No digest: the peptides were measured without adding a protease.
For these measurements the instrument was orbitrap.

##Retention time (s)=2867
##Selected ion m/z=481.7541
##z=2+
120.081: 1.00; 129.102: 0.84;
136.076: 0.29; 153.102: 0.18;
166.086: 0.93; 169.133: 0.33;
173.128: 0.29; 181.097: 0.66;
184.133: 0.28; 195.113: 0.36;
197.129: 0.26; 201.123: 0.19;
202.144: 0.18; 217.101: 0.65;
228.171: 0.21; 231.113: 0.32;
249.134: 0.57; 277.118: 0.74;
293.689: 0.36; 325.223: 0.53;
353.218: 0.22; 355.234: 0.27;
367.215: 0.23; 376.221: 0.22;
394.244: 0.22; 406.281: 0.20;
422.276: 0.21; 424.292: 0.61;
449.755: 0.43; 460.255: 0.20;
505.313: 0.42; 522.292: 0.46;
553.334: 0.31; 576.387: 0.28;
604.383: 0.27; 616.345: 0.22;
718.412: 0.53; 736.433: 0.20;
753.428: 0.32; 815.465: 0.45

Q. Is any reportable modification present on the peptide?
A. Modified: yes (oxidation on M1).

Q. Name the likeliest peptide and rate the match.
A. M(+15.99)PPVKVEF
Posterior probability: 99%

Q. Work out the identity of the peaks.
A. F immonium 120.08; y1 166.09; b2-CH4SO 181.10; a2 217.10; y2-H2O 277.12; int PVK 325.22; int PPVK 422.28; int PVKV 424.29; precursor-CH4SO(2+) 449.76; b5-CH4SO 505.31; y4 522.29; int PVKVE 553.33; b6-CH4SO 604.38; y6 718.41; y7 815.47

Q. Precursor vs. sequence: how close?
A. A theoretical m/z of 481.7544 puts the error at -0.7 ppm.

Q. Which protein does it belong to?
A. Collagen alpha-3(VI) chain (COL6A3, P12111), residues 2680 to 2687.